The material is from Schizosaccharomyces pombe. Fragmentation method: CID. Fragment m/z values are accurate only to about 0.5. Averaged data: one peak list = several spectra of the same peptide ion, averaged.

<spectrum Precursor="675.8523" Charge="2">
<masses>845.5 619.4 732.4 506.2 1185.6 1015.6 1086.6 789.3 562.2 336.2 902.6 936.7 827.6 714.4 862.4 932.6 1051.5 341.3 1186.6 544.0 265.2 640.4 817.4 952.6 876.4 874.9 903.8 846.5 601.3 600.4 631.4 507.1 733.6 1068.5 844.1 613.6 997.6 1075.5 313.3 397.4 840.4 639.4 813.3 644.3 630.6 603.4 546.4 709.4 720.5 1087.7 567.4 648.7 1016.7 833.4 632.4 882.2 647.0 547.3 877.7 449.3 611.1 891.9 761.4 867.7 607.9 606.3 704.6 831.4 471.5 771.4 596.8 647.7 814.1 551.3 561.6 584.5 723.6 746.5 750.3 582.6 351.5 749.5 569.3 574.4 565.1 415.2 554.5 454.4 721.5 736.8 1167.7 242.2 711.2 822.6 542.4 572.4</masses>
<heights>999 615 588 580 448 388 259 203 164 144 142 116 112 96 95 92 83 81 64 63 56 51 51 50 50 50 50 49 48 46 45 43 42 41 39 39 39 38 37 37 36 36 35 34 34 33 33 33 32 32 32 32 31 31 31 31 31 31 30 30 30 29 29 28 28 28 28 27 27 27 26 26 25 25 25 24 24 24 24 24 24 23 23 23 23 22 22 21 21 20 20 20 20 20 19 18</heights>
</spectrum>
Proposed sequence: EVADFGLIGLAVM[+15.9949] (99%)
PTMs: oxidation on M13
Elemental formula: C61H99N13O19S
Theoretical neutral mass: 1349.6901 Da
Share of listed intensity explained: 69%
Bond coverage: 9 of 12
Residues whose order the peaks leave open: E1-A3, G6-L7
Peaks accounted for: [(265.2, "y2 +VM[+15.9949]"), (336.2, "y3 +A"), (449.3, "y4 +L"), (506.2, "y5 +G"), (619.4, "y6 +I"), (789.3, "y8 +GL"), (936.7, "y9 +F"), (1051.5, "y10 +D"), (415.2, "b4"), (562.2, "b5 +F"), (845.5, "b8 +GLI"), (902.6, "b9 +G"), (1015.6, "b10 +L"), (1086.6, "b11 +A"), (1185.6, "b12 +V"), (714.4, "b7-18"), (827.6, "b8-18"), (997.6, "b10-18"), (1167.7, "b12-18"), (732.4, "y7 or b7"), (507.1, "y5 isotope"), (846.5, "b8 isotope"), (1016.7, "b10 isotope"), (1087.7, "b11 isotope"), (1186.6, "b12 isotope")]